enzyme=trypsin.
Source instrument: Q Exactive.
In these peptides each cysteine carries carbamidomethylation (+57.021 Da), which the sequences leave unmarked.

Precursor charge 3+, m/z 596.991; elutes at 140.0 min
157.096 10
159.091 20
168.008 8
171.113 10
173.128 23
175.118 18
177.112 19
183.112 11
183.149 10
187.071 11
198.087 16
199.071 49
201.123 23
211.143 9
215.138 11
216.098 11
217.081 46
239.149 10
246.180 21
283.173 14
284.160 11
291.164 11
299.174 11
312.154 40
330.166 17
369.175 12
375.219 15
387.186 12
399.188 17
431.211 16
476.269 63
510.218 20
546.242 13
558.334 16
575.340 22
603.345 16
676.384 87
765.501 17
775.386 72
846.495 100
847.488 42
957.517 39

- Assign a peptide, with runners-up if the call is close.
  ESLSEIGVQGITVTEVK
Confidence in the match: near certain

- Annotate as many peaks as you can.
  y2 (246.180); y3 (375.219); y4 (476.269); y5 (575.340); y6 (676.384); y8 (846.495); b2 (217.081); b3 (330.166); b5 (546.242); y9-NH3 (957.517); b2-H2O (199.071); b3-H2O (312.154); b4-H2O (399.188); internal GV (157.096); internal IG (171.113); internal SL-CO (173.128); internal SL-H2O (183.112); internal SL (201.123); internal IT (215.138); internal SEIG (387.186); internal TVTE (431.211)